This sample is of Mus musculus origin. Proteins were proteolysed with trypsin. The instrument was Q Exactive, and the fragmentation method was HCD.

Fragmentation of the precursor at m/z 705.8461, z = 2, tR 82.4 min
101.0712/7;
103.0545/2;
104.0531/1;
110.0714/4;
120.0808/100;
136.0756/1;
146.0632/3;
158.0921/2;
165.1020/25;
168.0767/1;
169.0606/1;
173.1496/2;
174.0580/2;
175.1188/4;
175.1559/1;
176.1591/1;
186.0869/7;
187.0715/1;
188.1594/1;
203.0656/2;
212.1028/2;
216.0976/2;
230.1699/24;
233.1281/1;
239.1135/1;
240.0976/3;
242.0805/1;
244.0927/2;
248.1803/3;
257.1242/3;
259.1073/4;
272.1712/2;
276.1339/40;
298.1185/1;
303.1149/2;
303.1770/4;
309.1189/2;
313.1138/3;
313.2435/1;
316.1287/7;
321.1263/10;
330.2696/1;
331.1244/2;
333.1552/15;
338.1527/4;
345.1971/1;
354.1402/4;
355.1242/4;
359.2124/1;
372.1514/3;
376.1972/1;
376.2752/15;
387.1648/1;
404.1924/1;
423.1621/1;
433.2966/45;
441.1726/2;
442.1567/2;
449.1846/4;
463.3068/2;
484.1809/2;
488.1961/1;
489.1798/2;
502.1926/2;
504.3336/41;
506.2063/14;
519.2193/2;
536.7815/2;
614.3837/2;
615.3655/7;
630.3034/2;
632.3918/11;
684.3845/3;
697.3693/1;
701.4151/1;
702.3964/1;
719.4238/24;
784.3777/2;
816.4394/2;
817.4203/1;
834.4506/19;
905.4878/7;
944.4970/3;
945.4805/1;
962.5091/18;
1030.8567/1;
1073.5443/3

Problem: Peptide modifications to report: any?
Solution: Yes, specifically acetylation on the N-terminus and a TMT 6/10/11-plex tag on K11.

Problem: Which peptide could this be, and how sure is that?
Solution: [+42.0106]-MFQGADSQAGK[+229.1629] (99%)

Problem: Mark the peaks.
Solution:
m/z 101.0712: Q immonium
m/z 104.0531: M immonium
m/z 120.0808: F immonium
m/z 146.0632: a1+
m/z 158.0921: int QG-CO
m/z 174.0580: b1+
m/z 186.0869: int QG
m/z 187.0715: int AD
m/z 203.0656: int DS
m/z 216.0976: int SQ
m/z 230.1699: tag ion
m/z 244.0927: int GAD
m/z 257.1242: int QGA
m/z 276.1339: int FQ
m/z 303.1149: b2-H2O+
m/z 313.1138: int DSQ-H2O
m/z 321.1263: b2+
m/z 331.1244: int DSQ
m/z 333.1552: int FQG
m/z 372.1514: int QGAD
m/z 376.2752: y1+
m/z 404.1924: int FQGA
m/z 433.2966: y2+
m/z 449.1846: b3+
m/z 488.1961: b4-H2O+
m/z 489.1798: b4-NH3+
m/z 504.3336: y3+
m/z 506.2063: b4+
m/z 536.7815: y9-H2O++
m/z 614.3837: y4-H2O+
m/z 615.3655: y4-NH3+
m/z 632.3918: y4+
m/z 701.4151: y5-H2O+
m/z 702.3964: y5-NH3+
m/z 719.4238: y5+
m/z 816.4394: y6-H2O+
m/z 817.4203: y6-NH3+
m/z 834.4506: y6+
m/z 905.4878: y7+
m/z 944.4970: y8-H2O+
m/z 945.4805: y8-NH3+
m/z 962.5091: y8+
m/z 1073.5443: y9-NH3+

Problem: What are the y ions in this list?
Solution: y1, y2, y3, y4, y5, y6, y7 and y8.